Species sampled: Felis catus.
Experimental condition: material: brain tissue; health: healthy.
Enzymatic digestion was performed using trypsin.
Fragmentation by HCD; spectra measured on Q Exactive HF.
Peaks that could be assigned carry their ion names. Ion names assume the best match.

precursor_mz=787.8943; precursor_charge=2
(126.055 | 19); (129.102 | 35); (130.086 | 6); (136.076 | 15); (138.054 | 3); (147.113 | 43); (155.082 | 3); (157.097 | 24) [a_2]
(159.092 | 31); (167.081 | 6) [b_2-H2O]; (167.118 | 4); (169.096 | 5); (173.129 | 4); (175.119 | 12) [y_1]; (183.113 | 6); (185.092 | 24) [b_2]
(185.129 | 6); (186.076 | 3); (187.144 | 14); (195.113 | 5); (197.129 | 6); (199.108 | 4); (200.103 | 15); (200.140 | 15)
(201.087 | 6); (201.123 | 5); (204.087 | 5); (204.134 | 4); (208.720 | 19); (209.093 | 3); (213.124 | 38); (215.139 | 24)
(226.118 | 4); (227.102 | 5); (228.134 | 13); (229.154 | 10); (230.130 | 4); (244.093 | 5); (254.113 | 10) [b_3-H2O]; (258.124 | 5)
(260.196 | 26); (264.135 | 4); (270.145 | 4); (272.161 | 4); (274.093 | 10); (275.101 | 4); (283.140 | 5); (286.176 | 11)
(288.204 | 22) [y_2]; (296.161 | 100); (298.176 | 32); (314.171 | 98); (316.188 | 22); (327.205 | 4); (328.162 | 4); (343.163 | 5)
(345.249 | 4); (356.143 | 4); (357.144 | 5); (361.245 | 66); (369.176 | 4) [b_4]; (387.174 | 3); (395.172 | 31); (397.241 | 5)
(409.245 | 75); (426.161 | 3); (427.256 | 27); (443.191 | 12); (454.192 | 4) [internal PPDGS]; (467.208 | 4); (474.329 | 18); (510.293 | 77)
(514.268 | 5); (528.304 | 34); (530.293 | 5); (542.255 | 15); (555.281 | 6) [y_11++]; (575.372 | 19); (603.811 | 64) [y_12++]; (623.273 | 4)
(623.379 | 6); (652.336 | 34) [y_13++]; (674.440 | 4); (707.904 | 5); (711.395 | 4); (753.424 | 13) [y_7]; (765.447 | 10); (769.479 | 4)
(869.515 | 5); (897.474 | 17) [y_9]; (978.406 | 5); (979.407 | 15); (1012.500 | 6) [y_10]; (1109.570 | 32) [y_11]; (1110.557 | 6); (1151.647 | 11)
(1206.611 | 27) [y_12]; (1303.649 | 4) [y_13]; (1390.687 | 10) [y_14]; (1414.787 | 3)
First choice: SPSPPPDGSPAAPEIR, high
Elemental formula: C68H107N19O24
Calculated monoisotopic mass: 1573.7736 Da
Explained intensity: 21%
Cleavages seen: 9 of 15
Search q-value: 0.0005
Species: Felis catus
Order not shown by the fragments: S1-P2, G8-S9, P10-E14